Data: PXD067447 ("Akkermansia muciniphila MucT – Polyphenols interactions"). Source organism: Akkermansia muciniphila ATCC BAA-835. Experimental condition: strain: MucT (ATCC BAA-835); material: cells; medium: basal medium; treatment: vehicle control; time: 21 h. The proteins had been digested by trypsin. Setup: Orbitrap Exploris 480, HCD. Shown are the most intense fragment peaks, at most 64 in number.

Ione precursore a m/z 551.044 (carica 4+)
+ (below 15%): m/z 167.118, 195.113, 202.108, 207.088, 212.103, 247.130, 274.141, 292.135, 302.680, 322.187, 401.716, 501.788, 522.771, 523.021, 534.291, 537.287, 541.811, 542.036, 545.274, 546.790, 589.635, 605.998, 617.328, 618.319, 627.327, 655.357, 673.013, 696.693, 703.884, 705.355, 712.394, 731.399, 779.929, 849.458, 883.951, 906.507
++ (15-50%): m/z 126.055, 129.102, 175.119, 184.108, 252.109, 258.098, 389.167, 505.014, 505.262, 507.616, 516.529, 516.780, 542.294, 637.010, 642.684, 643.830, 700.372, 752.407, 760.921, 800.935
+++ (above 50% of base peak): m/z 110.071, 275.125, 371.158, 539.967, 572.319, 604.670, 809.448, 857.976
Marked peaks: y1 (175.119); y5 2+ (302.680); y11 2+ (643.830); y12 2+ (700.372); y15 2+ (883.951); y15 3+ (589.635); y16 3+ (627.327); y17 3+ (673.013); y17 4+ (505.014); y18 3+ (696.693); y18 4+ (522.771); b3 (322.187); b7 2+ (401.716); b2-H2O (167.118); prec-NH3 4+ (546.790); imm(H) (110.071); y17 4+ isotope (505.262); y18 4+ isotope (523.021)
Best candidate: IAHLTEHLSTNKHDVSSRR
ID confidence: high, 90%
Other contenders: HHNPPPPPPRPPHRPQWR at M+1 - very low, 5%
More than one sequence is compatible with the scan.
Modified residues: none
Chemical formula: C92H153N33O30
Calculated mass: 2200.1461 Da
Share of listed intensity explained: 21%
Cleavages seen: 8 of 18
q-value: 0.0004
Organism: Akkermansia muciniphila